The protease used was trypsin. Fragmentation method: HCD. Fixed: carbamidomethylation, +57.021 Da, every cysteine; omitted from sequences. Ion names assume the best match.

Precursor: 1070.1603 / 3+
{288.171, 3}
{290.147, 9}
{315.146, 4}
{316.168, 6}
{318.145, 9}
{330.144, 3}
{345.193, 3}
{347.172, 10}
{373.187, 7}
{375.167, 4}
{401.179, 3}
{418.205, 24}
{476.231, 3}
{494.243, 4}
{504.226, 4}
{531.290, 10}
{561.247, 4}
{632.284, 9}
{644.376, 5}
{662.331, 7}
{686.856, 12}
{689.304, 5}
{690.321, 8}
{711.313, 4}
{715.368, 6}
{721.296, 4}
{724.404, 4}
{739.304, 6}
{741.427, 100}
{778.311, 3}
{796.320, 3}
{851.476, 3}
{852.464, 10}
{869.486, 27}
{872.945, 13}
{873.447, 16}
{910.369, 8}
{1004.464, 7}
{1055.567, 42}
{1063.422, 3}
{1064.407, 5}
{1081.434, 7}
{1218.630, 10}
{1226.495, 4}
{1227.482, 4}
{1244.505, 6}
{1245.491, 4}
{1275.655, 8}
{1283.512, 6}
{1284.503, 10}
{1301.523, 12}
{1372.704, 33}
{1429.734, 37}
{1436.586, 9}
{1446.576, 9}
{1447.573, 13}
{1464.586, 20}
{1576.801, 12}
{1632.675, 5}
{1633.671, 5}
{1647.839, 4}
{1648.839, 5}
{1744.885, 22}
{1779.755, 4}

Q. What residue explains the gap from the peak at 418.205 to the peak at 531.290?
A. Spacing 113.085 -> leucine or isoleucine (L/I), residue mass 113.084.

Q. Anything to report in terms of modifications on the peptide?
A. No.

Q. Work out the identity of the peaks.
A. 290.147: y2 +DR, 418.205: y3 +Q, 531.290: y4 +I, 644.376: y5 +L, 741.427: y6 +P, 869.486: y7 +Q, 1055.567: y8 +W, 1218.630: y9 +Y, 1275.655: y10 +G, 1372.704: y11 +P, 686.856: y11++, 1429.734: y12 +G, 715.368: y12++, 1576.801: y13 +F, 1647.839: y14 +A, 1744.885: y15 +P, 872.945: y15++, 739.304: b8, 796.320: b9 +G, 910.369: b10 +N, 1081.434: b13 +GGG, 1244.505: b14 +Y, 1301.523: b15 +G, 1464.586: b16 +Y, 1632.675: b18 +PA, 1779.755: b19 +F, 401.179: y3-NH3, 724.404: y6-NH3, 851.476: y7-H2O, 852.464: y7-NH3, 330.144: b3-H2O, 721.296: b8-H2O, 778.311: b9-H2O, 1063.422: b13-H2O, 1064.407: b13-NH3, 1226.495: b14-H2O, 1227.482: b14-NH3, 1283.512: b15-H2O, 1284.503: b15-NH3, 1446.576: b16-H2O, 1447.573: b16-NH3, 711.313: a8, 1436.586: a16, 315.146: internal WQ, 316.168: internal PAF, 318.145: internal GYP, 373.187: internal PAFG, 375.167: internal GPGY, 504.226: internal PGYW, 632.284: internal PGYWQ, 873.447: y15++ M+1, 1633.671: b18 M+1, 1648.839: y14 M+1

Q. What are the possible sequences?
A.
1. PSYGGGGYGNGGGYGYPAFGPGYWQPLIQDR | 99%

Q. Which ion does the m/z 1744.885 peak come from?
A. m/z 1744.885 represents y15, namely the last 15 residues (PAFGPGYWQPLIQDR), charge 1+.

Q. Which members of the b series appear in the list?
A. b8, b9, b10, b13, b14, b15, b16, b18 and b19.